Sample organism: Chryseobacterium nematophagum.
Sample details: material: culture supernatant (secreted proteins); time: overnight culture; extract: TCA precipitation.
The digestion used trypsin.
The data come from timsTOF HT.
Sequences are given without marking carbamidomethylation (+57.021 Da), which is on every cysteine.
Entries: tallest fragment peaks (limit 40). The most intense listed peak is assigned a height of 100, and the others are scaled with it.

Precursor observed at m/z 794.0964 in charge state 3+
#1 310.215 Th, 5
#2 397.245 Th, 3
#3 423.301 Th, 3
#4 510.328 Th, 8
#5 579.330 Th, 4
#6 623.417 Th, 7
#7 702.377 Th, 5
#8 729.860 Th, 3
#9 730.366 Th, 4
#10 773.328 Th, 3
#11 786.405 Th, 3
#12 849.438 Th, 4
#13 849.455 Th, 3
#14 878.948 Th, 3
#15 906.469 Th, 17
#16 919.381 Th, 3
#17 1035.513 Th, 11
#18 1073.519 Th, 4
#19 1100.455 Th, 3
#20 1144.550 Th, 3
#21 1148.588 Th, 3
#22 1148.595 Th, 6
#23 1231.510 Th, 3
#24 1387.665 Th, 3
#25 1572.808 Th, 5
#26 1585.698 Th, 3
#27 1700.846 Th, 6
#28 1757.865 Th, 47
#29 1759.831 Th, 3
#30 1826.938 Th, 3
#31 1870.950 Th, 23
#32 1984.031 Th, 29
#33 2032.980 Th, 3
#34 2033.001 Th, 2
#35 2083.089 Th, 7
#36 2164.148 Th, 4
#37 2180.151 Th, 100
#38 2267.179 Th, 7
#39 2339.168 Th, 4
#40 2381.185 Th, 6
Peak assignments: 579.33 -> y5, 1073.52 -> y9, 1144.55 -> y10 +A, 1387.67 -> y13 +ATA, 729.86 -> y14 2+ +A, 786.41 -> y15 2+ +I, 1700.85 -> y16 +Q(deam), 1757.87 -> y17 +G, 1870.95 -> y18 +L, 1984.03 -> y19 +L, 2083.09 -> y20 +V, 2180.15 -> y21 +P, 2267.18 -> y22 +S, 397.25 -> b4, 510.33 -> b5 +L, 623.42 -> b6 +L, 310.22 -> PVL internal, 423.30 -> PVLL internal, 730.37 -> y14 2+ iso1
Candidate: LSPVLLGQ(deam)IAATAAHQNDGAYIR
Probability: 0.98
Modifications: deamidation on Q8
Share of listed intensity explained: 74%
Bond coverage: 13 of 22
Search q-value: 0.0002
Observed mass: 2379.267 Da